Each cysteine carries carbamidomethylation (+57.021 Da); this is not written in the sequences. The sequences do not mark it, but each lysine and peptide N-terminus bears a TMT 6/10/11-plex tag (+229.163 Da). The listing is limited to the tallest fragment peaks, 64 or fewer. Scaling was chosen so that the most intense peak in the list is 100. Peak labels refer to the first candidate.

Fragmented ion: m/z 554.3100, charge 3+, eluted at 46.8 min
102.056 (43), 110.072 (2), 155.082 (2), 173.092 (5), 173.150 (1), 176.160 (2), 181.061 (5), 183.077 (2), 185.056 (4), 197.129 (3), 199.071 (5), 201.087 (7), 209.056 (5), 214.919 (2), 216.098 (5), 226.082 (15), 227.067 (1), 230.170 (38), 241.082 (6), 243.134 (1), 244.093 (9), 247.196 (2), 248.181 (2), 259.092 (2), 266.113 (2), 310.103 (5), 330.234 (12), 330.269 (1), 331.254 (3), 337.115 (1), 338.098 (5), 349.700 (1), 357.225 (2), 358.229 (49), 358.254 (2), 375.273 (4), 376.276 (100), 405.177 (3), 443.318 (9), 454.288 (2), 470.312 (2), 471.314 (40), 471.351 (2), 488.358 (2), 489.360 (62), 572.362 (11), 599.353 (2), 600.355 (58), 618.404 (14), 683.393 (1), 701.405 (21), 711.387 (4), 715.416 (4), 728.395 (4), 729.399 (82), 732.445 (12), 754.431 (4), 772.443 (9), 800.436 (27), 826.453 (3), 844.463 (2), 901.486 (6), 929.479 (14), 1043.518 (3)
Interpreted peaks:
m/z 376.28: y1 +K
m/z 489.36: y2 +L
m/z 618.40: y3 +E
m/z 732.45: y4 +N
m/z 358.23: b1 +Q
m/z 471.31: b2 +L
m/z 600.36: b3 +E
m/z 729.40: b4 +E
m/z 800.44: b5 +A
m/z 929.48: b6 +E
m/z 1043.52: b7 +N
m/z 471.35: y2-18
m/z 715.42: y4-17
m/z 844.46: y5-17
m/z 454.29: b2-17
m/z 711.39: b4-18
m/z 330.23: a1
m/z 443.32: a2
m/z 572.36: a3
m/z 701.41: a4
m/z 772.44: a5
m/z 901.49: a6
m/z 173.09: internal EA-28
m/z 183.08: internal EA-18
m/z 201.09: internal EA
m/z 216.10: internal EN-28
m/z 226.08: internal EN-18
m/z 241.08: internal EE-18
m/z 243.13: internal LE
m/z 244.09: internal EN
m/z 259.09: internal EE
m/z 102.06: imm(E)
m/z 230.17: tag ion
Suggested sequence: QLEEAENELK, probability 99%
PTMs: only the fixed ones
Elemental formula: C66[13C]8H123N15[15N]2O25
Explained intensity: 89%
Bonds covered: 9 of 9
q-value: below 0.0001
Protein: Laminin subunit gamma-1 (Lamc1, P02468)
Species: Mus musculus
Observed mass: 1659.908 Da
Residues whose order the peaks leave open: none

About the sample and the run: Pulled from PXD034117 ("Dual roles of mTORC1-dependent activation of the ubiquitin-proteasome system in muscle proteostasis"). Sample organism: Mus musculus. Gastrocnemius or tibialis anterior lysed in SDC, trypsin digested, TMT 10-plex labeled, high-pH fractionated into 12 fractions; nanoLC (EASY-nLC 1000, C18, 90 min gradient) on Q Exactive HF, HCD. The sample: material: skeletal muscle. The protease here was trypsin. Tandem mass spectra were obtained on Q Exactive HF.